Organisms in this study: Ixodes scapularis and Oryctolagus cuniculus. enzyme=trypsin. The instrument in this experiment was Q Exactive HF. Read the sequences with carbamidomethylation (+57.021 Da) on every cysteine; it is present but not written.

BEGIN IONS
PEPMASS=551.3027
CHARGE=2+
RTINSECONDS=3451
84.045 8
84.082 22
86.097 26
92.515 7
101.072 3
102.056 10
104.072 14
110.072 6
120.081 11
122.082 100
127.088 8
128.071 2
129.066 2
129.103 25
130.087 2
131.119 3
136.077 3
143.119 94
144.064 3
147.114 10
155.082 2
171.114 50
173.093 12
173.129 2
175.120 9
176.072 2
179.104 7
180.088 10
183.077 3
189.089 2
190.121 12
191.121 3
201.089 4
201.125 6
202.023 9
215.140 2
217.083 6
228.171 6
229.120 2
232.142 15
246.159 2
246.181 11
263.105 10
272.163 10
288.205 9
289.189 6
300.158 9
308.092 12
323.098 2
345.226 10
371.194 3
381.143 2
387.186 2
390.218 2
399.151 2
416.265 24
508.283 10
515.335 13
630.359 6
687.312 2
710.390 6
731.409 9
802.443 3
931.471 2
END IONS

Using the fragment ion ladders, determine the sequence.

Charge 2+ and m/z 551.3027 put the neutral mass of the precursor at 1100.591 Da.

y series, read from the C-terminus, starting from water plus a proton (19.018):
y1 175.120: +156.102 = R
y2 232.142: +57.022 = G
y3 345.226: +113.084 = L/I
y4 416.265: +71.039 = A
y5 515.335: +99.070 = V
y6 630.359: +115.024 = D
y7 731.409: +101.050 = T
y8 802.443: +71.034 = A
Delta (MH+ - last y): 299.16 = a gap that may be L/I + W (this step gives no order)

b ladder as read from the N-terminus, with a proton (1.007) as the base:
b2 171.114: +170.107 = a gap that may be A + V, or G + L/I (this step gives no order)
b3 300.158: +129.044 = E
b4 371.194: +71.036 = A

Result: <gap 170.107>EATDVALGR, incomplete where a mass is shown. Leu and Ile weigh the same, so both are written L.

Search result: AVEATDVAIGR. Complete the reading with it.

Gap 170.107 -> AV (170.106)
Its calculated mass is 1100.583 Da, and the precursor gives 1100.591.

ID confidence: 0.99
Annotation: 84.045 -> imm. E-H2O, 86.097 -> imm. L/I, 102.056 -> imm. E, 143.119 -> a2, 155.082 -> internal-AT-H2O, 171.114 -> b2, 173.093 -> internal-AT, 175.120 -> y1, 183.077 -> internal-EA-H2O, 189.089 -> internal-TD-CO, 201.089 -> internal-EA, 201.125 -> internal-VE-CO, 217.083 -> internal-TD, 229.120 -> internal-VE, 232.142 -> y2, 272.163 -> a3, 300.158 -> b3, 345.226 -> y3, 371.194 -> b4, 416.265 -> y4, 515.335 -> y5, 630.359 -> y6, 731.409 -> y7, 802.443 -> y8